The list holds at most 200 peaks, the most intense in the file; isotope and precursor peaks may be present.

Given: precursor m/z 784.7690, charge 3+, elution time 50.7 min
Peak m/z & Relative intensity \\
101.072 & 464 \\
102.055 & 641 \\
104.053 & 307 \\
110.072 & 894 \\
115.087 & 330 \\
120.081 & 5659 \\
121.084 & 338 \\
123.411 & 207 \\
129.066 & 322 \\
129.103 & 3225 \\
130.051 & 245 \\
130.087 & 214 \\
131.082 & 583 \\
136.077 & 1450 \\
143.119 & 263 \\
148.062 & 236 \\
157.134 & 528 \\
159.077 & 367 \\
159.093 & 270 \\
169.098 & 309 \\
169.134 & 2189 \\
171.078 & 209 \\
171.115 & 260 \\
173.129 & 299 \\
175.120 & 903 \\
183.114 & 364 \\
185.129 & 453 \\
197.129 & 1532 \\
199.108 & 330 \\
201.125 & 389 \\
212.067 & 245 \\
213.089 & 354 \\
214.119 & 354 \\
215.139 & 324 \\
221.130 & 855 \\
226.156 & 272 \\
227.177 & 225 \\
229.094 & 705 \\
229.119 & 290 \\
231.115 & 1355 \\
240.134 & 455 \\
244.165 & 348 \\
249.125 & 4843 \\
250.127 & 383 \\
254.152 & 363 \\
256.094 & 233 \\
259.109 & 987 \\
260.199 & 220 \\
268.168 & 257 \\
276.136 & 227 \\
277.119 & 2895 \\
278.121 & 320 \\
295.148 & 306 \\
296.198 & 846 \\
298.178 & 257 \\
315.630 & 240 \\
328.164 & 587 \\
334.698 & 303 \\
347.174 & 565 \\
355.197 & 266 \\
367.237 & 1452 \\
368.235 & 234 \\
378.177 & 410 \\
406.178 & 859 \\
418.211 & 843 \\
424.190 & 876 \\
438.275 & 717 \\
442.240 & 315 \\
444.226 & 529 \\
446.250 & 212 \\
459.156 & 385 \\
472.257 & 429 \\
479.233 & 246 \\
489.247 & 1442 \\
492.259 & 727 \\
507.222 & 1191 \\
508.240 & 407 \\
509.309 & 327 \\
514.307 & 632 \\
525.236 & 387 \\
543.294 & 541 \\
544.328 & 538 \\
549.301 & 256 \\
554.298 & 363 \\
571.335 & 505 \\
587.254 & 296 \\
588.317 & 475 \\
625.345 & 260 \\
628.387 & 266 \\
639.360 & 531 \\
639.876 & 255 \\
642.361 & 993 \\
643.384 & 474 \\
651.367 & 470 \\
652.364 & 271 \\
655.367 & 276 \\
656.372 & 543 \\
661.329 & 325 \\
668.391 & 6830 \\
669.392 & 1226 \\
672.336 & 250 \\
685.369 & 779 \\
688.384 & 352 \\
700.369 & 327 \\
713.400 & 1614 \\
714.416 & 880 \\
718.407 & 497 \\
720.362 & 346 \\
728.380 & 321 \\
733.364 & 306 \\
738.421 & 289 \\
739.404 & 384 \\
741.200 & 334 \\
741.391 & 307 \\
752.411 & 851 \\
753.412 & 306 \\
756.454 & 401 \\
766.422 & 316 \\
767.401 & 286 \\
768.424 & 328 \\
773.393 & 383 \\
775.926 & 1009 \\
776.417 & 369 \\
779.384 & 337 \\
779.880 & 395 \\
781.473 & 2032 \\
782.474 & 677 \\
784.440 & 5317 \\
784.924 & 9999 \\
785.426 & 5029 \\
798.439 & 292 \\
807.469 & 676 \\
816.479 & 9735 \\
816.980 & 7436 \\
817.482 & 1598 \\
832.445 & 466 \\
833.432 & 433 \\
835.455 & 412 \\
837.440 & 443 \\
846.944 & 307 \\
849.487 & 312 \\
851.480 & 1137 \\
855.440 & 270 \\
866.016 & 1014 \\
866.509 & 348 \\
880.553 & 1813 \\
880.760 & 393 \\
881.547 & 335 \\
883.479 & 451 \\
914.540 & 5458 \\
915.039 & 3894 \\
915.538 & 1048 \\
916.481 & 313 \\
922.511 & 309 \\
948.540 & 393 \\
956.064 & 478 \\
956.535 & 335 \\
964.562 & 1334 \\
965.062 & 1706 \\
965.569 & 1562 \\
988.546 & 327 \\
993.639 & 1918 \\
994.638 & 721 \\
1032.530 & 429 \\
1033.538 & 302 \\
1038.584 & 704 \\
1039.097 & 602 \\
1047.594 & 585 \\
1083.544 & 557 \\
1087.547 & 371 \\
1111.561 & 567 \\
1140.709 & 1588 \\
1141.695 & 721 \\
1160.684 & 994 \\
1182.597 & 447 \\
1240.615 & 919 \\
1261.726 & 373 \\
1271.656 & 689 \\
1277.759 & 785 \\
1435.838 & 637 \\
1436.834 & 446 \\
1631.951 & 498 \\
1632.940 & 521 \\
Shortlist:
  EFFTPVPVGTHFLVIPPWLR, probability 99%
Mods: none
Precursor mass error: +0.9 ppm
Matched intensity: 49%
Cleavages seen: 14 of 19
Protein match: Ribosomal protein L11 methyltransferase (prmA, Q729L1)
Location: 85-104
Taxon: Nitratidesulfovibrio vulgaris
Neutral mass: 2351.285 Da
Residues whose order the peaks leave open: E1-F2, P7-V8, G9-T10, P17-L19
Fragment assignments:
mz,ion
175.120,y1
571.335,y4
668.391,y5
334.698,y5^2+
781.473,y6
880.553,y7
993.639,y8
1140.709,y9
1277.759,y10
1435.838,y12
718.407,y12^2+
1631.951,y14
816.479,y14^2+
866.016,y15^2+
914.540,y16^2+
1038.584,y18^2+
277.119,b2
424.190,b3
525.236,b4
651.367,y5-NH3
807.469,y14-H2O^2+
956.064,y17-H2O^2+
956.535,y17-NH3^2+
259.109,b2-H2O
406.178,b3-H2O
507.222,b4-H2O
102.055,a1
249.125,a2
131.082,int GT-CO
159.077,int GT
169.134,int PV-CO
171.115,int TP-CO
197.129,int PV
199.108,int TP
254.152,int PVG
295.148,int FF
296.198,int VPV
298.178,int TPV
355.197,int PVGT
492.259,int PVGTH
110.072,imm(H)
120.081,imm(F)
159.093,imm(W)
121.084,imm(F) 13C
250.127,a2 13C
278.121,b2 13C
669.392,y5 13C
782.474,y6 13C
816.980,y14^2+ 13C
817.482,y14^2+ 13C2
915.039,y16^2+ 13C
915.538,y16^2+ 13C2
994.638,y8 13C
1436.834,y12 13C

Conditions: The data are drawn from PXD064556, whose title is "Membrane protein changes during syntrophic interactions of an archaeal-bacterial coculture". Species listed for the study: Nitratidesulfovibrio vulgaris str. Hildenborough and Methanococcus maripaludis S2. Sample conditions: material: whole cells; medium: CCMA medium, anaerobic, 37 °C; time: stationary phase. Digested with trypsin. Which instrument and fragmentation? Orbitrap Exploris 480 and HCD.